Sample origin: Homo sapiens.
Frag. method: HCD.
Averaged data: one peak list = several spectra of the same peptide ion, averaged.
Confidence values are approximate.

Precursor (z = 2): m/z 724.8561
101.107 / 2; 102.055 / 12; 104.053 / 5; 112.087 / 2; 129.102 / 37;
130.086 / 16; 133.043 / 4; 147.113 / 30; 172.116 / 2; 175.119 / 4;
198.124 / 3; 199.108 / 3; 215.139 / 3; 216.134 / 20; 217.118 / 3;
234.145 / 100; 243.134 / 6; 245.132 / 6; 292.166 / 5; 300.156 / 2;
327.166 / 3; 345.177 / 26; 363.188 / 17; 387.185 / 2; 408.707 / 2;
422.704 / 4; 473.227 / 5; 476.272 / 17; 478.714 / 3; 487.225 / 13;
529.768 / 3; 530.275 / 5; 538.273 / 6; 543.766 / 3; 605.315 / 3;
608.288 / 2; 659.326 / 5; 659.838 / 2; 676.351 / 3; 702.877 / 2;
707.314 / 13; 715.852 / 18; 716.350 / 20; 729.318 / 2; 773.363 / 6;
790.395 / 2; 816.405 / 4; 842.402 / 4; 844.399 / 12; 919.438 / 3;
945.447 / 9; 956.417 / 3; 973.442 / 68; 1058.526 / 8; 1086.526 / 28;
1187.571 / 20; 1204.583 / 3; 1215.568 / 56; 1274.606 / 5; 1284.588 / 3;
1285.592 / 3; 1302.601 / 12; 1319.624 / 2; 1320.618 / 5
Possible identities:
  MLERENAELESK, probability 99%
Elemental formula: C59H101N17O23S; Backbone bonds with an ion: 10 of 11; From protein: Keratin, type I cytoskeletal 39 (KRT39, Q6A163); Protein positions: 116-127; Order not shown by the fragments: M1-L2
What each peak is:
ion	m/z
y1	147.113
y2	234.145
y3	363.188
y4	476.272
y5	605.315
y6	676.351
y7	790.395
y8	919.438
y9^2	538.273
y10	1204.583
b2	245.132
b4	530.275
b6	773.363
b6^2	387.185
b7	844.399
b7^2	422.704
b8	973.442
b8^2	487.225
b9	1086.526
b9^2	543.766
b10	1215.568
b10^2	608.288
b11	1302.601
y1-H2O	129.102
y1-NH3	130.086
y2-H2O	216.134
y2-NH3	217.118
y3-H2O	345.177
b8-NH3	956.417
b8-NH3^2	478.714
b11-H2O	1284.588
a7	816.405
a8	945.447
a9	1058.526
a10	1187.571
a11	1274.606
p-H2O^2	715.852
p-NH3^2	716.350
internal LE-CO	215.139
internal LE	243.134
Imm-K	101.107
Imm-E	102.055
Imm-M	104.053
Imm-R-NH3	112.087
b11-H2O isotope	1285.592